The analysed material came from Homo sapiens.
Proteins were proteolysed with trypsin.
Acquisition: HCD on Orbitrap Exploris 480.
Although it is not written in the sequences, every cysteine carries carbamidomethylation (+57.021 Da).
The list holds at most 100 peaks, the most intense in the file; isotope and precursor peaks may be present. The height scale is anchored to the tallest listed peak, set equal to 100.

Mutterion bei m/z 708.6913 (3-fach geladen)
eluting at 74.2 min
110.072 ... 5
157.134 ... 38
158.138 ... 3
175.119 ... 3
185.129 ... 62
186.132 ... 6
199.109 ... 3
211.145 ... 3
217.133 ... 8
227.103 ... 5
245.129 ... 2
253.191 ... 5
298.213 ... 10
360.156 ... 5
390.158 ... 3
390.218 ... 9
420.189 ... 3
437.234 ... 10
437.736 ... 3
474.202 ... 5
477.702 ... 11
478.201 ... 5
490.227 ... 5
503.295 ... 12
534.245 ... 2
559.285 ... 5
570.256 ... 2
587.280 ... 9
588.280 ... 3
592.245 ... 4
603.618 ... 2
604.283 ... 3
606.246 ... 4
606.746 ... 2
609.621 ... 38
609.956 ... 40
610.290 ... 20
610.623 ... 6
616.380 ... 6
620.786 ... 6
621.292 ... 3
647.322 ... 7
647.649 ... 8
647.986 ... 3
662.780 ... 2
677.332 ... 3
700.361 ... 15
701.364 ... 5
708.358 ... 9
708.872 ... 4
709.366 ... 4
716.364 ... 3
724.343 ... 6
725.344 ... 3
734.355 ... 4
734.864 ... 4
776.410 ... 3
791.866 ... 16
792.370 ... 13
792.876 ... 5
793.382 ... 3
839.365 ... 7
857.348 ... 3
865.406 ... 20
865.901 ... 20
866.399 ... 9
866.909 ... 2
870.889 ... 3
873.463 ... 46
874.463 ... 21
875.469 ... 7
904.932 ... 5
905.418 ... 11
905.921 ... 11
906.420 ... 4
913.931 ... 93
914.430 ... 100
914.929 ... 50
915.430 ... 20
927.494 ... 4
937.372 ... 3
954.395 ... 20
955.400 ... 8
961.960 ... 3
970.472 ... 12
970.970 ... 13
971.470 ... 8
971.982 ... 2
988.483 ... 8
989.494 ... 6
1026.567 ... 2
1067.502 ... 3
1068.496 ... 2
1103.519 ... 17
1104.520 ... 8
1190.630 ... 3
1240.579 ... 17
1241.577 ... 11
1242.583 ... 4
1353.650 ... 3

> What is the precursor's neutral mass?
2123.052 Da, found by subtracting 1.00728 from the m/z and multiplying the difference by 3.

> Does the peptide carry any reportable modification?
Negative.

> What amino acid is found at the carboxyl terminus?
Arginine (R)

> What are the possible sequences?
- ALLPFDNLHDDPCLLTNR [confident]

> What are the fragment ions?
914.430 -> y15(2+) isotope | 913.931 -> y15(2+) | 185.129 -> b2 | 914.929 -> y15(2+) 2nd isotope | 873.463 -> y7 | 609.956 -> y15(3+) isotope | 609.621 -> y15(3+) | 157.134 -> a2 | 874.463 -> y7 isotope | 865.406 -> y14(2+) | 865.901 -> y14(2+) isotope | 915.430 -> y15(2+) 3rd isotope | 610.290 -> y15(3+) 2nd isotope | 1240.579 -> y10 | 1103.519 -> y9 | 791.866 -> y13(2+) | 970.970 -> y16(2+) isotope | 792.370 -> y13(2+) isotope | 970.472 -> y16(2+) | 503.295 -> y4 | 905.418 -> y15-NH3(2+) | 1241.577 -> y10 isotope | 905.921 -> y15-NH3(2+) isotope | 298.213 -> b3 | 437.234 -> y7(2+) | 587.280 -> internal PFDNL | 866.399 -> y14(2+) 2nd isotope | 217.133 -> internal PF-CO | 971.470 -> y16(2+) 2nd isotope | 1104.520 -> y9 isotope | 988.483 -> y8 | 875.469 -> y7 2nd isotope | 620.786 -> y10(2+) | 186.132 -> b2 isotope | 616.380 -> y5 | 610.623 -> y15(3+) 3rd isotope | 724.343 -> internal PFDNLH | 989.494 -> y8 isotope | 360.156 -> internal PFD | 474.202 -> internal PFDN | 904.932 -> y15-H2O(2+) | 490.227 -> internal FDNL | 792.876 -> y13(2+) 2nd isotope | 110.072 -> immonium H | 734.355 -> y12(2+) | 1242.583 -> y10 2nd isotope | 906.420 -> y15-NH3(2+) 2nd isotope | 437.736 -> y7(2+) isotope | 725.344 -> internal PFDNLH isotope | 776.410 -> y6 | 621.292 -> y10(2+) isotope | 1353.650 -> y11 | 211.145 -> internal LP | 961.960 -> y16-NH3(2+) | 158.138 -> a2 isotope | 588.280 -> internal PFDNL isotope | 793.382 -> y13(2+) 3rd isotope | 677.332 -> y11(2+) | 175.119 -> y1 | 245.129 -> internal PF